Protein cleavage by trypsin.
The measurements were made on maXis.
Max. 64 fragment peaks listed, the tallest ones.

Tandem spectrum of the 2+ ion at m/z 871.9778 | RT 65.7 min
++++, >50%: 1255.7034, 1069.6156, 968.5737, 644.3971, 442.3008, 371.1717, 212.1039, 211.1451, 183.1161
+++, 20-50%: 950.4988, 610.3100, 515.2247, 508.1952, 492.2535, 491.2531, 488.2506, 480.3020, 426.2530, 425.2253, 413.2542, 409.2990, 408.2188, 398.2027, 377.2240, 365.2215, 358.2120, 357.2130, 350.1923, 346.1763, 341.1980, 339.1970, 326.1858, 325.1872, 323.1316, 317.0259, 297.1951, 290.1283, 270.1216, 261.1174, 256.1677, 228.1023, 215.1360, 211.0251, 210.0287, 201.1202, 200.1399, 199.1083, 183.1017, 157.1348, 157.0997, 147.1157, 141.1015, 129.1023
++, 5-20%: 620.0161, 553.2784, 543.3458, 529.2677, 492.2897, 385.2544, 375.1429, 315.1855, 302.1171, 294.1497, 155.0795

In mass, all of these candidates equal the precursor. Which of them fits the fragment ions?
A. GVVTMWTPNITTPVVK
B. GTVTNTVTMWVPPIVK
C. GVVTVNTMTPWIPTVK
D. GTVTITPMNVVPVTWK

Candidate A: GVVTMWTPNITTPVVK. In terms of matched b and y ions, the counts are 11 for A, 1 for B, 4 for C and 1 for D.

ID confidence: 0.99
Peak assignments: y1 (147.1157); y4 (442.3008); y5 (543.3458); y6 (644.3971); y9 (968.5737); y10 (1069.6156); y11 (1255.7034); b2 (157.0997); b3 (256.1677); b4 (357.2130); b5 (488.2506); b4-H2O (339.1970); a2 (129.1023); internal-PNI (325.1872)